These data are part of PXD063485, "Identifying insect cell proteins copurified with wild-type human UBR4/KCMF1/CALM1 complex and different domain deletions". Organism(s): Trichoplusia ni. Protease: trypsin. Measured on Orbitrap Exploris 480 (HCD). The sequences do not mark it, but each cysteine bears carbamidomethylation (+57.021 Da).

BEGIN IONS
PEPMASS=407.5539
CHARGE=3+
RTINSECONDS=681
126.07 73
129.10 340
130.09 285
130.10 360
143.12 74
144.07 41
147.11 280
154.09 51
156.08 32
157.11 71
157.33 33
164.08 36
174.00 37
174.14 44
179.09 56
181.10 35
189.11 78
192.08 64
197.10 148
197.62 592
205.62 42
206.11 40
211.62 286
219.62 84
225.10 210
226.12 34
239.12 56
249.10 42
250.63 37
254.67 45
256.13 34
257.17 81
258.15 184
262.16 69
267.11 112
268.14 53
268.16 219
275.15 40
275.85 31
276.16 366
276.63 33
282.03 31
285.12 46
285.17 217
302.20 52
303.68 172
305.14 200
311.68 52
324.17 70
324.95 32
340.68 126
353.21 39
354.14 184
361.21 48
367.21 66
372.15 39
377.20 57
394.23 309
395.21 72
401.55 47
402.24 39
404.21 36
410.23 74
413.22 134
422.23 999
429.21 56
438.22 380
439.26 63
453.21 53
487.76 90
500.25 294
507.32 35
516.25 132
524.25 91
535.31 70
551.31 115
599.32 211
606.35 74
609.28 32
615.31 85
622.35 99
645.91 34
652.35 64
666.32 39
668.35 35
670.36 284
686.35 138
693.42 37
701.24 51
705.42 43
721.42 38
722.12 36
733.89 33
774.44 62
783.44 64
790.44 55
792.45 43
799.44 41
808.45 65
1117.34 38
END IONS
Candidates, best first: {"RQH[+15.9949]LAVSHEK": 0.25, "RQHLAVSH[+15.9949]EK": 0.10, "another sequence or form": 0.65}
Localization is not certain.
Neutral mass: 1219.640 Da
Assigned peaks (top candidate): y_1-H2O = 129.10; y_1-NH3 = 130.09; y_1 = 147.11; b_3²⁺ = 219.62; y_4²⁺ = 250.63; a_2 = 257.17; y_2-H2O = 258.15; b_2-NH3 = 268.14; y_2 = 276.16; b_2 = 285.17; b_5²⁺ = 311.68; int VSH = 324.17; int SHE = 354.14; b_6²⁺ = 361.21; y_3-H2O = 395.21; p-H2O³⁺ = 401.55; a_3 = 410.23; y_3 = 413.22; b_3 = 438.22; int VSHE = 453.21; y_4 = 500.25; b_4 = 551.31; y_5 = 599.32; b_5 = 622.35; y_6-H2O = 652.35; y_6 = 670.36; a_6 = 693.42; b_6 = 721.42; y_7 = 783.44; b_7-H2O = 790.44; b_7 = 808.45